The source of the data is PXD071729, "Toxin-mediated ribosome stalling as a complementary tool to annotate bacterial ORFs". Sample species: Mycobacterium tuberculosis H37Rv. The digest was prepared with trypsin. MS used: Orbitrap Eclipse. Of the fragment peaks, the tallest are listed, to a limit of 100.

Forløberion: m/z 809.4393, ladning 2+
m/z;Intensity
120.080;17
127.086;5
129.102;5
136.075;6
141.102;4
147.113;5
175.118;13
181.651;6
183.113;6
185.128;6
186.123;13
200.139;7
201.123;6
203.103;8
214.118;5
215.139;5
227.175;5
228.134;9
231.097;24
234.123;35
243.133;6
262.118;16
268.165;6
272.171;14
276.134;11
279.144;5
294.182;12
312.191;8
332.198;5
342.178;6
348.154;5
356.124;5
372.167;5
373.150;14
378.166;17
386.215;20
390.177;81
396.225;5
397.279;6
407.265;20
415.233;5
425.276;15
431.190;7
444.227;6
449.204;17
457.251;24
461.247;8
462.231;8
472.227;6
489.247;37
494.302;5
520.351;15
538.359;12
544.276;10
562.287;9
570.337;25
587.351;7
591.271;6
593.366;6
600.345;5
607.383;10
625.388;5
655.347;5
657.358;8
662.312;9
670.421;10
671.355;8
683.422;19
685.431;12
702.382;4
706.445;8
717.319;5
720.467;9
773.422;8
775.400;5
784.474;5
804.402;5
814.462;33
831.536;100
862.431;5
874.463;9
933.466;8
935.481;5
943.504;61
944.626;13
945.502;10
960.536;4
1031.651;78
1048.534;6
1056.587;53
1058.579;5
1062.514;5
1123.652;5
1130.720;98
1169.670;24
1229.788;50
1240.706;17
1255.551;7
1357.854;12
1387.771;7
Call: TEFALLEMLIANPR
Reliability: 0.99
Error: +2.7 ppm; Bond coverage: 12 of 13; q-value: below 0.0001; Protein match: Response regulator MprA (mprA, P9WGM9); Order not fixed by the main ion series: T1-E2
Fragment annotation:
immonium F 120.080
y1 175.118
a2 203.103
b2 231.097
y2 272.171
internal FAL 332.198
internal EFA 348.154
b3 378.166
y3 386.215
internal IANP 396.225
b4-H2O 431.190
b4 449.204
y4 457.251
b5-H2O 544.276
b5 562.287
y5 570.337
b6-H2O 657.358
y6 683.422
b7 804.402
y7 814.462
y8 943.504
b9 1048.534
y9 1056.587
y10 1169.670
y11 1240.706
y12 1387.771
Probably co-isolated: NFQVVSIPTLILFK (2+), giving y1 147.113, b2 262.118, y2 294.182, b3 390.177, y3 407.265, b4 489.247, y4 520.351, y7 831.536, y9 1031.651, y10 1130.720, y11 1229.788